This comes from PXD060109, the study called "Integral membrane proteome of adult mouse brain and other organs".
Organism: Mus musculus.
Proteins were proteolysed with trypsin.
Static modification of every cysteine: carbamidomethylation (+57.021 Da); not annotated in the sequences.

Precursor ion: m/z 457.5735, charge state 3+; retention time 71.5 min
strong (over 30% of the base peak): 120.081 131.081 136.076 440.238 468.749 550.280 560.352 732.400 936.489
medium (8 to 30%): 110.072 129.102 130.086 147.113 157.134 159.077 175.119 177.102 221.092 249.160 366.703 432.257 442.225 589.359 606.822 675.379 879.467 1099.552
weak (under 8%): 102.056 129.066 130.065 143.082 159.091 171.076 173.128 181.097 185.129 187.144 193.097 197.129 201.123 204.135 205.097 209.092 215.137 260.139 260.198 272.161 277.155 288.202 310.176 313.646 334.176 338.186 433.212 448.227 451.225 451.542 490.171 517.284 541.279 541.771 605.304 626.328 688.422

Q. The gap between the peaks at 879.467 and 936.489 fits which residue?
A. gap=57.022; residue=glycine (G); residue mass=57.021

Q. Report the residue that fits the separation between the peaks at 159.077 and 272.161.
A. The distance between the peaks is 113.084, which fits the residue mass of leucine or isoleucine (L/I), 113.084.

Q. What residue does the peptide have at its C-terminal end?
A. R, that is, arginine.

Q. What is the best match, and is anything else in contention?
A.
1) SAIYGFGDKGSLR | near certain, 99%

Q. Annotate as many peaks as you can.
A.
120.081	imm(F)
131.081	a2
136.076	imm(Y)
157.134	int. AI-CO
159.077	b2
173.128	int. SL-CO
175.119	y1
177.102	int. GF-CO
185.129	int. AI
193.097	int. YG-CO
201.123	int. SL
205.097	int. GF
221.092	int. YG
249.160	int. IY-CO
272.161	b3
277.155	int. IY
288.202	y2
334.176	int. IYG
366.703	y7++
432.257	y4
440.238	y8++
468.749	y9++
541.279	y10-H2O++
541.771	y10-NH3++
550.280	y10++
560.352	y5
606.822	y11++
675.379	y6
732.400	y7
879.467	y8
936.489	y9
1099.552	y10